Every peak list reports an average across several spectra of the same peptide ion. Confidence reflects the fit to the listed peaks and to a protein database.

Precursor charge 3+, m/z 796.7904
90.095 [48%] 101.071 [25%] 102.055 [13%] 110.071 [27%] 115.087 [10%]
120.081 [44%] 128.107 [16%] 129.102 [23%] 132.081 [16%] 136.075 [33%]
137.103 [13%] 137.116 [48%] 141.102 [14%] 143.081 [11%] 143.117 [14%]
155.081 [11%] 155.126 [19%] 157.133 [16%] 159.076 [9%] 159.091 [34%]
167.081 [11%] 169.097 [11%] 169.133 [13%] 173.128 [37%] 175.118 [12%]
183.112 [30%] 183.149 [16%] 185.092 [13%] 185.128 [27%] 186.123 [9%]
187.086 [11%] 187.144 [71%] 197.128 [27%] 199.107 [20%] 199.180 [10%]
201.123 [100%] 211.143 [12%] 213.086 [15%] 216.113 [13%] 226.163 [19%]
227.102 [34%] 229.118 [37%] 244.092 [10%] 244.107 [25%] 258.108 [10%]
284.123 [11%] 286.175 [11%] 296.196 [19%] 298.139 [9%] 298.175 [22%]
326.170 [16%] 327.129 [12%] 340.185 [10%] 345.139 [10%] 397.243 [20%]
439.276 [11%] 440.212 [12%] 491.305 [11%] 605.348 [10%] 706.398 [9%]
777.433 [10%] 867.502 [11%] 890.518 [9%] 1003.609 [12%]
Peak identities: 155.126 -> y1, 226.163 -> y2, 439.276 -> y4, 867.502 -> y8, 1003.609 -> y9, 201.123 -> b2, 137.116 -> y1-H2O, 183.112 -> b2-H2O, 296.196 -> b3-H2O, 397.243 -> b4-H2O, 173.128 -> a2, 258.108 -> internal AAD, 286.175 -> internal TIA, 345.139 -> internal AADS, 102.055 -> imm(E)
Interpretation: VTITIAADSIETAVK[+8.0142]SELVNVAK[+8.0142]
P(correct): 90%
Elemental formula: C92[13C]12H182N22[15N]4O36; Explained intensity: 29%; Protein match: Trigger factor (tig, P0A850); Protein positions: 15-37; Residues whose order the peaks leave open: V1-T2, I3-V14, S16-V19, N20-V21

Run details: Taxonomy: Escherichia coli. Fragmentation by HCD.